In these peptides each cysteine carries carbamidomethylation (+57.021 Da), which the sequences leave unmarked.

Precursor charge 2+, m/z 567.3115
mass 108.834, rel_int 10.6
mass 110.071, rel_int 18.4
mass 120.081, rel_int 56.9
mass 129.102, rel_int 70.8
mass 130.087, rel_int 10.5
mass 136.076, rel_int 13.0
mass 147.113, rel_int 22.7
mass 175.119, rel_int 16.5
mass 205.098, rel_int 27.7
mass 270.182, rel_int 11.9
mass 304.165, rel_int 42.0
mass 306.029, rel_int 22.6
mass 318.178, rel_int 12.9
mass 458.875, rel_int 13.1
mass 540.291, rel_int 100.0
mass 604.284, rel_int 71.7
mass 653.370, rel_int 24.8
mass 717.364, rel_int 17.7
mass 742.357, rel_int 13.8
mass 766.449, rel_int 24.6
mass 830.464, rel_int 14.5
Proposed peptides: {"FGVLLPNAM[+15.9949]R": "very strong"}
Chemical formula: C51H84N14O13S
Calculated mass: 1132.6063 Da
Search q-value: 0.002
Species: Homo sapiens
Precursor neutral mass: 1132.608 Da
Stretches of unproven order: F1-G2, P6-M9
Assignments:
* 120.081 = imm F
* 175.119 = y1
* 205.098 = b2
* 270.182 = internal-GVL
* 304.165 = b3
* 540.291 = y5-CH4SO
* 604.284 = y5
* 653.370 = y6-CH4SO
* 717.364 = y6
* 830.464 = y7

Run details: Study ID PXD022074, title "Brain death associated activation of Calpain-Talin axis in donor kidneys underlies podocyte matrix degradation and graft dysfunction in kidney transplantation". In terms of species, the sample is from Homo sapiens. Digestion of the proteins employed trypsin. Spectra from Q Exactive HF.